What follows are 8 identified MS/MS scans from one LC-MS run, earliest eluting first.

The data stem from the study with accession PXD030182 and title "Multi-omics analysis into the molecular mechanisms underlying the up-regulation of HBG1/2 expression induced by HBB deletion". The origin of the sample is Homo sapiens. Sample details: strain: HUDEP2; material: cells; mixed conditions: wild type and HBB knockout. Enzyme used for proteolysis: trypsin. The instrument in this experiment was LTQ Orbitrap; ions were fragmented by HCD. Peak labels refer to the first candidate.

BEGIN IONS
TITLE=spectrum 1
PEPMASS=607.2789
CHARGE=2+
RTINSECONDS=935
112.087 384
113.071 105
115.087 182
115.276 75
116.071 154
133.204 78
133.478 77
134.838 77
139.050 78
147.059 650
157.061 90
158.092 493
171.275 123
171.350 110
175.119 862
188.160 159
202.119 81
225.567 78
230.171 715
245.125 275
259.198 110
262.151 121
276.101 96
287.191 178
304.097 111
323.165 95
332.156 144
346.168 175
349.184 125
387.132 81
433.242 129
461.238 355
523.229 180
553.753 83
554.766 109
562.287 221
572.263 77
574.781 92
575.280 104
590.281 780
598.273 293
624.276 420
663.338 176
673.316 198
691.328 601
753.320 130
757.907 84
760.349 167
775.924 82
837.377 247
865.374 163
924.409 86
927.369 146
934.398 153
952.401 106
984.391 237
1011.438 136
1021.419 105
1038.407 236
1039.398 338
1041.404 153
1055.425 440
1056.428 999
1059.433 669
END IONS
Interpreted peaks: Imm-R-NH3 (112.09), y1-NH3+ (158.09), y1+ (175.12), cleaved tag (230.17), y2-NH3+ (245.13), a1+ (259.20), y2+ (262.15), internal-TC[+71.0371] (276.10), b1+ (287.19), internal-C[+71.0371]E (304.10), y3-NH3+ (332.16), y3+ (349.18), a2+ (433.24), b2+ (461.24), y4+ (523.23), a3+ (562.29), b3+ (590.28), parent-H2O++ (598.27), y5+ (624.28), a4+ (663.34), b4-H2O+ (673.32), b4+ (691.33), y6+ (753.32), a5+ (837.38), b5+ (865.37), a6+ (924.41), y7+ (927.37), b6-H2O+ (934.40), b6+ (952.40), b7-H2O+ (1021.42)
Suggested sequence: [+229.1629]-GC[+71.0371]ETC[+71.0371]SSR (90%)
Measured neutral mass: 1212.543 Da

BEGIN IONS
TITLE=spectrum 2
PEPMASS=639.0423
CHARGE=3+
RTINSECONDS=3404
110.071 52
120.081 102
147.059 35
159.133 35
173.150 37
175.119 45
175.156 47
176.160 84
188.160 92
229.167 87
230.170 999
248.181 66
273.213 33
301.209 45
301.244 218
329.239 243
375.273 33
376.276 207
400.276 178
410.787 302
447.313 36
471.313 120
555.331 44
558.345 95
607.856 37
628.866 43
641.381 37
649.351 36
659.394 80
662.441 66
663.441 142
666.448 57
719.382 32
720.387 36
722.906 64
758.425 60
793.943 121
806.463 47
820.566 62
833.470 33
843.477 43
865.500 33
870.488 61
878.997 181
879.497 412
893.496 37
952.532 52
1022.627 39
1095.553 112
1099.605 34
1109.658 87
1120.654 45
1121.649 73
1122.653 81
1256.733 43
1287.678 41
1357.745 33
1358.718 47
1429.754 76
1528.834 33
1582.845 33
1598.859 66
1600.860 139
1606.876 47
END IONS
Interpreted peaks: Imm-F (120.08), cleaved tag (230.17), a1+ (301.24), b1+ (329.24), y1+ (376.28), b2+ (400.28), y3++ (410.79), b3+ (471.31), y6++ (555.33), b4+ (558.35), y7++ (628.87), b5-H2O+ (641.38), b5+ (659.39), y9++ (722.91), y10++ (758.43), y11++ (793.94), b6+ (806.46), y3+ (820.57), a7+ (865.50), b7+ (893.50), y5+ (1022.63), b9+ (1095.55), y6+ (1109.66), y7+ (1256.73)
Suggested sequence: [TMT6plex]-VAASTFSSDSK[TMT6plex]K[TMT6plex] (99%)
Formula: C76[13C]12H146N17[15N]3O26 | Matched intensity: 56% | Measured neutral mass: 1914.105 Da

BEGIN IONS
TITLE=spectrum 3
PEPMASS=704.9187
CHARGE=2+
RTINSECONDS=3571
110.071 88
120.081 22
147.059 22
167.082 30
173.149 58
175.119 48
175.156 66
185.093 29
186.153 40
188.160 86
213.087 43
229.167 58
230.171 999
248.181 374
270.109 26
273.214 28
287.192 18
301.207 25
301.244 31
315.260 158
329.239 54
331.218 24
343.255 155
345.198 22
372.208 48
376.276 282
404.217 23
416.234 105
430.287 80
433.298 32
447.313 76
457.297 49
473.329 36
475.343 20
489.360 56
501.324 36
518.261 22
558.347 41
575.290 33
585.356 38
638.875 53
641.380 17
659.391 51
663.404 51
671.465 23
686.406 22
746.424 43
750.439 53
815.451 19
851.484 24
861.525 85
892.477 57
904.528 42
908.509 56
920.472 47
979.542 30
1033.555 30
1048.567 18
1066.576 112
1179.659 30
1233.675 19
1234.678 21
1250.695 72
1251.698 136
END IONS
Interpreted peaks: cleaved tag (230.17), a1+ (315.26), b1+ (343.26), y1+ (376.28), b2+ (430.29), a3+ (473.33), y2+ (489.36), b3+ (501.32), b4+ (558.35), b5-H2O+ (641.38), b5+ (659.39), y3+ (663.40), b6+ (746.42), y4+ (750.44), y5+ (851.48), a7+ (892.48), y6+ (908.51), b7+ (920.47), y7+ (979.54), b8+ (1033.56), y8-H2O+ (1048.57), y8+ (1066.58)
Suggested sequence: [+229.1629]-ISAGTSC[+71.0371]IK[+229.1629] (90%)
Measured neutral mass: 1407.823 Da

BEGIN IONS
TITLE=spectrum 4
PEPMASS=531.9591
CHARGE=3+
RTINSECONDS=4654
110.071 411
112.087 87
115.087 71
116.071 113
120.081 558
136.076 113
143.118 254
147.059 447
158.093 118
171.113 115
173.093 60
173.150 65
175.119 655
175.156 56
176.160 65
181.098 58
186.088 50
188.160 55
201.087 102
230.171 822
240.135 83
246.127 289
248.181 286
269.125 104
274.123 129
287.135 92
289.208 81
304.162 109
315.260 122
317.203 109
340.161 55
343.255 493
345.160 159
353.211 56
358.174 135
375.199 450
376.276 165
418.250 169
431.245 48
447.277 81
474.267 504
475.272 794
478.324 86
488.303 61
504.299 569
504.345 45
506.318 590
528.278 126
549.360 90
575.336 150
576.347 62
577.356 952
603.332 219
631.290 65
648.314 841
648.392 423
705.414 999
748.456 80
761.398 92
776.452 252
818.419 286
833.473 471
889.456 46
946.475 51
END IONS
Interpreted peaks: Imm-R-NH3 (112.09), Imm-Y (136.08), internal-GL-CO (143.12), y1-NH3+ (158.09), internal-GL (171.11), internal-AE-CO (173.09), y1+ (175.12), internal-GAG (186.09), internal-AE (201.09), cleaved tag (230.17), internal-C[+71.0371]V-CO (246.13), internal-C[+71.0371]V (274.12), y2-NH3+ (287.14), y2+ (304.16), a1+ (315.26), b1+ (343.26), internal-GLC[+71.0371] (345.16), y3-NH3+ (358.17), y3+ (375.20), y4+ (474.27), a2+ (478.32), b2-H2O+ (488.30), b2+ (506.32), a3+ (549.36), b3+ (577.36), y5-NH3+ (631.29), y5+ (648.31), b4+ (648.39), b5+ (705.41), a6+ (748.46), y6+ (761.40), b6+ (776.45), y7+ (818.42), b7+ (833.47), y8+ (889.46), y9+ (946.48)
Suggested sequence: [+229.1629]-LYAAGAGLC[+71.0371]VAER (90%)
Measured neutral mass: 1592.855 Da

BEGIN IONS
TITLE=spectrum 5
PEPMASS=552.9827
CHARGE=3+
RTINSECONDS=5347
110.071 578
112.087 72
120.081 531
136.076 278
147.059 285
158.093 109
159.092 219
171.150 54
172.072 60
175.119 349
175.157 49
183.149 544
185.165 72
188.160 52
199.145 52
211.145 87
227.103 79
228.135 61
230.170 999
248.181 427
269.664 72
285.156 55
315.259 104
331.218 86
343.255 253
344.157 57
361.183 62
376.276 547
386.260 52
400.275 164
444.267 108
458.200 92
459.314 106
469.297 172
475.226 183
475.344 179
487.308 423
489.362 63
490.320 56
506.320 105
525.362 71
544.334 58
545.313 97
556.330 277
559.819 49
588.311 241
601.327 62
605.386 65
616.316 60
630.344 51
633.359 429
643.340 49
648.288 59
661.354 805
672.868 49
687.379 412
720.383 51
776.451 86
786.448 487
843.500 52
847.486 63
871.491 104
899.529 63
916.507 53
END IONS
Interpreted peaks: Imm-R-NH3 (112.09), y1-NH3+ (158.09), y1+ (175.12), cleaved tag (230.17), internal-LNG (285.16), a1+ (315.26), b1+ (343.26), y3-NH3+ (344.16), y3+ (361.18), b2+ (400.28), y4-NH3+ (458.20), a3+ (459.31), b3-H2O+ (469.30), y4+ (475.23), b3+ (487.31), y5+ (588.31), a4+ (633.36), b4-H2O+ (643.34), b4+ (661.35), y6+ (687.38), y7+ (786.45), a6+ (843.50), b6+ (871.49), y8+ (899.53)
Suggested sequence: [+229.1629]-LGSC[+71.0371]PIVVLNGER (90%)
Measured neutral mass: 1655.926 Da

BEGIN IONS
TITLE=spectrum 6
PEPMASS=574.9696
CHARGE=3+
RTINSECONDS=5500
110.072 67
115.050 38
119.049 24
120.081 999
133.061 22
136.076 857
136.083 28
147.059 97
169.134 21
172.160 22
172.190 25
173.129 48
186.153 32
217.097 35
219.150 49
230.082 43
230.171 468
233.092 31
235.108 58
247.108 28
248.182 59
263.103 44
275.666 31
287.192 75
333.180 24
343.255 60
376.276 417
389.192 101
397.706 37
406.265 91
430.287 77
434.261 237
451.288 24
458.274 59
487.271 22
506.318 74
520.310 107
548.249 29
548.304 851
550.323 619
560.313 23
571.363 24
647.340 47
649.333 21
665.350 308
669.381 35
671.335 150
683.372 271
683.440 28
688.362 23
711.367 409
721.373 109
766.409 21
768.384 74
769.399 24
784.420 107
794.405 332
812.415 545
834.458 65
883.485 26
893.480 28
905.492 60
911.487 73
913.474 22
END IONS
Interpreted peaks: Imm-F (120.08), Imm-Y (136.08), cleaved tag (230.17), internal-FD-CO (235.11), internal-FD (263.10), y2++ (275.67), b1+ (287.19), y3++ (333.18), y1+ (376.28), y4-H2O++ (397.71), a2+ (406.27), b2+ (434.26), a3+ (520.31), b3+ (548.30), y2+ (550.32), y3-H2O+ (647.34), y3+ (665.35), a4+ (683.37), b4+ (711.37), a5+ (784.42), b5-H2O+ (794.41), b5+ (812.42), a6+ (883.49), b6-H2O+ (893.48), b6+ (911.49)
Suggested sequence: [+229.1629]-GFNYTVFDC[+71.0371]K[+229.1629] (90%)
Measured neutral mass: 1721.887 Da

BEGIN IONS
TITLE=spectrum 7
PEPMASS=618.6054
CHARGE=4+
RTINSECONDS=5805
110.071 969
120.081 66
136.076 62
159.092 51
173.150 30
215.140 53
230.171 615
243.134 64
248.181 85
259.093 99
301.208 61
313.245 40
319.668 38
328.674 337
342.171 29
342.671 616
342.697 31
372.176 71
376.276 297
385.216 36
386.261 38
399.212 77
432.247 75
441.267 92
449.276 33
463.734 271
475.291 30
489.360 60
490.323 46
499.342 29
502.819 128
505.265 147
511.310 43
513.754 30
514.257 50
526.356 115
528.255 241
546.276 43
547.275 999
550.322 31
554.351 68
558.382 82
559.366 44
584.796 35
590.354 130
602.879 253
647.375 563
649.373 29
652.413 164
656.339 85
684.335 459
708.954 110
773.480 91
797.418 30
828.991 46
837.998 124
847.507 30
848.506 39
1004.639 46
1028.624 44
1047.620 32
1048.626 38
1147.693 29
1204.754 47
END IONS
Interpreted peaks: Imm-H (110.07), internal-IE-CO (215.14), cleaved tag (230.17), internal-IE (243.13), internal-EE (259.09), b1+ (301.21), b4++ (342.67), internal-IEE (372.18), y1+ (376.28), b5++ (399.21), b2+ (432.25), b6++ (463.73), y4++ (502.82), b7++ (528.26), b3+ (547.28), y2+ (550.32), internal-SLK[+229.1629] (558.38), y5++ (559.37), b8++ (584.80), y6++ (602.88), y3+ (647.38), y7++ (652.41), a4+ (656.34), b4+ (684.34), y8++ (708.95), y9++ (773.48), b5+ (797.42), y10-H2O++ (828.99), y10++ (838.00), y4+ (1004.64), y6+ (1204.75)
Suggested sequence: [+229.1629]-AMDHIEELVSLK[+229.1629]PC[+71.0371]K[+229.1629] (90%)
Measured neutral mass: 2470.392 Da

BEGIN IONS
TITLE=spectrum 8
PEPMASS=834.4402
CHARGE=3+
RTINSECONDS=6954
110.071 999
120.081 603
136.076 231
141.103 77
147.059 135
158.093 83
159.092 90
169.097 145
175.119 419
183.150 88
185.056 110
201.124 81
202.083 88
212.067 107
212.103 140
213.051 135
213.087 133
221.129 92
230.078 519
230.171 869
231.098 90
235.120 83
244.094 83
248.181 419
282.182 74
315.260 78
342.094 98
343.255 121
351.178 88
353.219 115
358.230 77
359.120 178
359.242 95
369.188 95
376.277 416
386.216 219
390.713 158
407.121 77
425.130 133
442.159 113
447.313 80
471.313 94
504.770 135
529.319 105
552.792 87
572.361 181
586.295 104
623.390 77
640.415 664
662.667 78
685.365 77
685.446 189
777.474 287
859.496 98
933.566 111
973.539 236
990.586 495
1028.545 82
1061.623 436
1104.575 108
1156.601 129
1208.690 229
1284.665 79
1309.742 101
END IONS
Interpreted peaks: y1-NH3+ (158.09), y1+ (175.12), cleaved tag (230.17), b1+ (358.23), y3-NH3+ (369.19), y3+ (386.22), b2+ (471.31), b3+ (572.36), y5+ (586.30), y6+ (685.37), b4+ (685.45), b5+ (859.50), b6+ (973.54), y9+ (1028.55), b7+ (1104.58), y11+ (1156.60), y12+ (1284.67)
Suggested sequence: [+229.1629]-QLTIC[+71.0371]NMLQGATELVAEPNR (90%)
Measured neutral mass: 2500.299 Da